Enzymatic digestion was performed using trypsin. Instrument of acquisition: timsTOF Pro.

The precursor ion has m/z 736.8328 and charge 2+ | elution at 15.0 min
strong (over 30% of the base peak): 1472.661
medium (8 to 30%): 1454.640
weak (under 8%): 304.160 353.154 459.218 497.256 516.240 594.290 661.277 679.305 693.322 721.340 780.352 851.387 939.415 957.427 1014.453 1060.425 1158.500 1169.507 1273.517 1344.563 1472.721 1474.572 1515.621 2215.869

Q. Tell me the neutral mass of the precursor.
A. 1471.651 Da, the result of (m/z minus 1.00728) times 2.

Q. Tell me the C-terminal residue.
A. Arginine, written R.

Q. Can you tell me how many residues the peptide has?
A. Its length is 13 residues.

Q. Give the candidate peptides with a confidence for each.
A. KADGSYATYPDER (0.99)

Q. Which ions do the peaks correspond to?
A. 304.160 y2, 459.218 b5, 516.240 y4, 679.305 y5, 693.322 b7, 780.352 y6, 851.387 y7, 939.415 b9-H2O, 957.427 b9, 1014.453 y8, 1158.500 y10, 1169.507 b11, 1273.517 y11, 1344.563 y12, 1472.661 precursor

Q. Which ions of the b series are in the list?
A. b5, b7, b9 and b11.

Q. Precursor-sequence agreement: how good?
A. The deviation from the calculated m/z of 736.8362 is -4.7 ppm.

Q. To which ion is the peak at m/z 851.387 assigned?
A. The ion observed at m/z 851.387 is y7. It represents the last 7 residues (ATYPDER), charge 1+.

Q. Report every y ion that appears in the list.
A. y2, y4, y5, y6, y7, y8, y10, y11 and y12.